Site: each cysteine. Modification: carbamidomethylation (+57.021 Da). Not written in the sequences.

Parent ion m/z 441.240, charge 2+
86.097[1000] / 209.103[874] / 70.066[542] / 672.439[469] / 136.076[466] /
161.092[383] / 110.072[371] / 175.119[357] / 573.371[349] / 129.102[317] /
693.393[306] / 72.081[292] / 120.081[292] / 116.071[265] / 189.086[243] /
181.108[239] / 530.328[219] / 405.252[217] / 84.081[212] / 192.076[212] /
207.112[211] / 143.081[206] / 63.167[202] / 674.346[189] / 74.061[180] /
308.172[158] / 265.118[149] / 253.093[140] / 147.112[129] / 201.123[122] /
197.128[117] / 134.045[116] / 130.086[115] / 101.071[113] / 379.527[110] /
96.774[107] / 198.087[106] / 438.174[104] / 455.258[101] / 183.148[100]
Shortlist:
1) STYAQALK, probability 50%
Measured neutral mass: 880.465 Da
Peak annotations: 74.061: imm. T, 84.081: imm. K-NH3, 86.097: imm. L/I, 101.071: imm. Q, 129.102: y1-H2O+, 130.086: y1-NH3+, 136.076: imm. Y, 147.112: y1+, 161.092: a2+, 189.086: b2+, 530.328: y5+, 693.393: y6+

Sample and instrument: Sample details: organism: Synechococcus; treatment: cyanophage infection. The digest was prepared with trypsin. The spectra come from Q Exactive, and fragmentation was by HCD.